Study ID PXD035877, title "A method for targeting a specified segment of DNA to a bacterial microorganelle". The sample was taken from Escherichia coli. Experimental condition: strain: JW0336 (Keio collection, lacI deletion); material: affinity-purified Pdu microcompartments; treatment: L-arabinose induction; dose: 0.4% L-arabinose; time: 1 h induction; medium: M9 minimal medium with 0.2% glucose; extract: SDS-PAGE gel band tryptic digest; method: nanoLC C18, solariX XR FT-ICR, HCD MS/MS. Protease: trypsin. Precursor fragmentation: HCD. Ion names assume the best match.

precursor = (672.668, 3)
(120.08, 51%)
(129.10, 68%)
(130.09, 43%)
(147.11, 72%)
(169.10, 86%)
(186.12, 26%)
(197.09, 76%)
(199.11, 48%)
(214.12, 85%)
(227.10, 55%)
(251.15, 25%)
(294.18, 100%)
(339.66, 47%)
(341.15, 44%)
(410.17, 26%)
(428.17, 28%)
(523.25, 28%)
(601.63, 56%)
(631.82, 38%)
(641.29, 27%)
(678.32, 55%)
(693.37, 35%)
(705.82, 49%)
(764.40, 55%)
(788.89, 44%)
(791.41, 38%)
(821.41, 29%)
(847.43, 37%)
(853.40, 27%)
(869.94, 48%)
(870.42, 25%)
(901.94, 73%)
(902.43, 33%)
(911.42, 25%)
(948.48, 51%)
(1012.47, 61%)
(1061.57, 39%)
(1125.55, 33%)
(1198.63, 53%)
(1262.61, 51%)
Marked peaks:
120.08	imm. F
129.10	y1-H2O
130.09	y1-NH3
147.11	y1
186.12	a2
197.09	b2-NH3
199.11	internal PE-CO
214.12	b2
227.10	internal PE
251.15	internal IH
294.18	y2
341.15	internal NPE
428.17	internal PENS
631.82	y11^2
641.29	b6
678.32	internal PENSIH
693.37	y6
764.40	y7
788.89	y14^2
847.43	y8-CH4SO
853.40	y15^2
869.94	y16-CH4SO^2
901.94	y16^2
911.42	y8
948.48	y9-CH4SO
1012.47	y9
1125.55	y10
1198.63	y11-CH4SO
1262.61	y11
Match: VNPENSIHLTM(ox)AGNEVFK (prob. 99%)
Formula: C87H138N24O29S | Intensity explained: 76% | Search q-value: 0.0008 | Species: Escherichia coli | Neutral mass: 2014.982 Da | Residues whose order the peaks leave open: V1-N2, N5-S6, G13-V16